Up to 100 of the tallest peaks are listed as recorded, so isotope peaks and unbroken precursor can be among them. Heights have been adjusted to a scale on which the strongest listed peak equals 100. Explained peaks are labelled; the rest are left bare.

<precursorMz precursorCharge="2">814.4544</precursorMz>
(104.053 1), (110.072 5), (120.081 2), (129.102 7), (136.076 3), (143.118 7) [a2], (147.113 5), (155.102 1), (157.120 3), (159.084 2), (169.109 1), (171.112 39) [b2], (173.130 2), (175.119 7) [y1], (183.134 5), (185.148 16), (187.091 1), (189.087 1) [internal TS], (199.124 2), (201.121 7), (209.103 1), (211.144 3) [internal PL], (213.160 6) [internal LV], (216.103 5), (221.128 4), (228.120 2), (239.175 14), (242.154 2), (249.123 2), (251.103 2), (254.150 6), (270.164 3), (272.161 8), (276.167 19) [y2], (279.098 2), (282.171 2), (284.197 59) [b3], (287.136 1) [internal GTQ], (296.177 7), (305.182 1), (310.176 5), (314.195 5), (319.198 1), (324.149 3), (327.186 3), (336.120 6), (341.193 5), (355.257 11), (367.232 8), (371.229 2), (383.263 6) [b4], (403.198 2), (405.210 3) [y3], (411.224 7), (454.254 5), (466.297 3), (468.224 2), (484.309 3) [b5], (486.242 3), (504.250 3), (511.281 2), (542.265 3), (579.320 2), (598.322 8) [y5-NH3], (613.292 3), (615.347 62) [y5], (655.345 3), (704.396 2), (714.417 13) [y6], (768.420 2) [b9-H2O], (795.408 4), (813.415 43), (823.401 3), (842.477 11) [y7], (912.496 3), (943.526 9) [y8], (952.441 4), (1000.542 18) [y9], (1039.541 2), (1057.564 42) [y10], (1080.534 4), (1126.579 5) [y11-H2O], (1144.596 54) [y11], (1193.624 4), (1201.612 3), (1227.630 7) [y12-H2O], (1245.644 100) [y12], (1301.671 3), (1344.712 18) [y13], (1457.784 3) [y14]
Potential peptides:
1) VALVTSGGTQVPLETR (confidence 0.99)
Calculated mass: 1626.8941 Da | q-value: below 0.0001 | Protein's organism: Gallus gallus

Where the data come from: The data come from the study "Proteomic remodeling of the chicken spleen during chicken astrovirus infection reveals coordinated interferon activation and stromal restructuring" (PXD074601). Origin (species): Gallus gallus. Sample details: strain: specific-pathogen-free White Leghorn; material: spleen; time: 4 days post-infection. Cleaved with trypsin. Tandem mass spectra were obtained on Q Exactive.